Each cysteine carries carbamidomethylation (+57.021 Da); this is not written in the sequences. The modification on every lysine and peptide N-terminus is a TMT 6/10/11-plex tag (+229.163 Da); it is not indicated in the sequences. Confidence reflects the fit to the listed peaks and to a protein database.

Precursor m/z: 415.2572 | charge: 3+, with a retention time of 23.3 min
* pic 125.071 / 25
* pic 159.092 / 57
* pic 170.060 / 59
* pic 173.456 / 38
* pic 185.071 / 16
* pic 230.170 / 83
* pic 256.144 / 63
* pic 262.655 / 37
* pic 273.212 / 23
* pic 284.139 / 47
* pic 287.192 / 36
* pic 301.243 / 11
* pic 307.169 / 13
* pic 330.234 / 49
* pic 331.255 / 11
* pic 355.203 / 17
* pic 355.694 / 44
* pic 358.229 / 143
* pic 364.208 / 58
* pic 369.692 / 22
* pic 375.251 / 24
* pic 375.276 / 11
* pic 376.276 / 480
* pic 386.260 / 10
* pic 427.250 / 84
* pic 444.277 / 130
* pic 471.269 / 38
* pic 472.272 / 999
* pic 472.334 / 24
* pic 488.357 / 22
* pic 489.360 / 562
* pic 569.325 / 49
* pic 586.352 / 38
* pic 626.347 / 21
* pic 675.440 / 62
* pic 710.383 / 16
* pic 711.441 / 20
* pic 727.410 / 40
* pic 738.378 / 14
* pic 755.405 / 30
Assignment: GANPWIK - confident
Mods: only the fixed ones | Elemental formula: C53[13C]8H96N12[15N]2O13 | Bonds covered: 6 of 6 | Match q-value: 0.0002 | Neutral mass: 1242.750 Da | Order taken from the database: none
Explained peaks: Imm-W (159.09), tag ion (230.17), PW-CO internal (256.14), PW internal (284.14), b1 (287.19), a2 (330.23), b2 (358.23), y1 (376.28), a3 (444.28), b3 (472.27), y2-NH3 (472.33), y2 (489.36), b4 (569.33), y3 (675.44), a5 (727.41), b5-NH3 (738.38), b5 (755.41)

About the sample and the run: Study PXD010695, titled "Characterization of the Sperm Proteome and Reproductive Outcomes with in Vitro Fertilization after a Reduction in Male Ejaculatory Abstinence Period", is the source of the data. The sample is from Homo sapiens. Sample conditions: material: sperm from semen; clinical group: normal. Cleaved with trypsin. For these measurements the instrument was Orbitrap Fusion and fragmentation was done by HCD.